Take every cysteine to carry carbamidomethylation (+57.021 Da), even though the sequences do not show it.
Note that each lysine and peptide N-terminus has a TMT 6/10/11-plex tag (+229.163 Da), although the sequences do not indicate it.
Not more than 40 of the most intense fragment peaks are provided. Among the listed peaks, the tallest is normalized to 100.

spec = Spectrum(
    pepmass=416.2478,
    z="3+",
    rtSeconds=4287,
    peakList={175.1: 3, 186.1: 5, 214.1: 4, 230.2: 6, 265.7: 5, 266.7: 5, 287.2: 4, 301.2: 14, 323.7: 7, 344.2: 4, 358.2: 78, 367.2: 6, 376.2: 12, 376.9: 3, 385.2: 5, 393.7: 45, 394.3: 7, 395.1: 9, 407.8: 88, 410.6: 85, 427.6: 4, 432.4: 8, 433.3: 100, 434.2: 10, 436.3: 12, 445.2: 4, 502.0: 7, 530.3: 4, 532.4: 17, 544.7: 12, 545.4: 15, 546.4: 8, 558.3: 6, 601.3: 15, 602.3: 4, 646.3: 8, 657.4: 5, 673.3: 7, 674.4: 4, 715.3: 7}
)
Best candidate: HYANVGK [confident, 99%]
Precursor error: -1.6 ppm
Share of listed intensity explained: 60%
Residues whose order the peaks leave open: none
Fragment assignments:
y_1 +K	376.2
y_2 +G	433.3
y_3 +V	532.4
y_3^2+	266.7
y_4 +N	646.3
y_4^2+	323.7
b_1 +H	367.2
b_2 +Y	530.3
b_2^2+	265.7
b_3 +A	601.3
b_3^2+	301.2
b_4 +N	715.3
b_5^2+ +V	407.8
b_6^2+ +G	436.3
b_4^2+ or y_1-18	358.2
y_2 13C	434.2
b_3 13C	602.3

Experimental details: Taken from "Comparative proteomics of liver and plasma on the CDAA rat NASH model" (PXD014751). The sample material stems from Rattus norvegicus. Sample conditions: strain: Han Wistar (RjHan:WI); time: 12 weeks on diet; diet: CDAA and CSAA animals mixed in one TMT plex. The proteins had been digested by trypsin. Spectra were recorded on Orbitrap Fusion Lumos using CID fragmentation. Fragment m/z values are accurate only to about 0.5.